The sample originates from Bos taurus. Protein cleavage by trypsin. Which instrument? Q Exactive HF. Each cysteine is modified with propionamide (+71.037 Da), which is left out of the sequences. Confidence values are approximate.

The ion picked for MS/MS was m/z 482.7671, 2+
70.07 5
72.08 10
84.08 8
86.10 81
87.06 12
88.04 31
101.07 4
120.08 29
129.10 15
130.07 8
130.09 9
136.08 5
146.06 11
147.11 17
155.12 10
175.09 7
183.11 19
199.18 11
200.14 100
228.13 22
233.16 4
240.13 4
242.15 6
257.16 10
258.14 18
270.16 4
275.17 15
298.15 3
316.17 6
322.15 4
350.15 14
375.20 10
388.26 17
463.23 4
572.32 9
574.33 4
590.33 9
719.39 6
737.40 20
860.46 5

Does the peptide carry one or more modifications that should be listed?
Yes, the peptide bears oxidation on W4.

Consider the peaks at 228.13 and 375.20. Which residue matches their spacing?
The spacing of 147.07 matches phenylalanine (F), whose residue mass is 147.07.

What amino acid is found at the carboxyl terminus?
Lysine (K).

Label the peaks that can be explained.
a2 200.14, L/I immonium 86.10, F immonium 120.08, b2 228.13, y5 737.40, y2-17 258.14, y1 147.11, y3 388.26, y2 275.17, y1-18 129.10, internal FW[Oxidation] 350.15, a1 87.06, y2-18 257.16, b3 375.20, y4-18 572.32, y1-17 130.09, y4 590.33, K-17 immonium 84.08, internal IQ 242.15, internal W[Oxidation]I 316.17, internal LFW[Oxidation] 463.23, Q immonium 101.07

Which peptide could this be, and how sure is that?
NLFW[Oxidation]IQK
Conf.: highly likely, 90%

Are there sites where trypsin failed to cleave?
Zero missed sites.